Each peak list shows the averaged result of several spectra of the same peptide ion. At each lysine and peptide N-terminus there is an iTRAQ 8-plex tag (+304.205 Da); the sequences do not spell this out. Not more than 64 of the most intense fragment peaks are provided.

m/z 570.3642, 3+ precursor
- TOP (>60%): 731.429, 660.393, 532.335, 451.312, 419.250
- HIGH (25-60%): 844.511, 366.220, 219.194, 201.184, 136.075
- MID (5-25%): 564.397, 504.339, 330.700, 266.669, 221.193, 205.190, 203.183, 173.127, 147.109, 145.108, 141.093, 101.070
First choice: GGLQALITSIK
Match confidence: firm
Modifications: only the fixed ones
Monoisotopic mass: 1708.0708 Da
Share of listed intensity explained: 61%
Cleavages seen: 7 of 10
Protein's organism: Arabidopsis thaliana
Stretches of unproven order: G1-G2, I7-S9
Fragment ions:
451.312: y1+
564.397: y2+
419.250: b2+
532.335: b3+
660.393: b4+
731.429: b5+
844.511: b6+
504.339: a3+
101.070: Imm-Q

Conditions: The sample was prepared from Arabidopsis thaliana. Spectra were acquired by HCD fragmentation.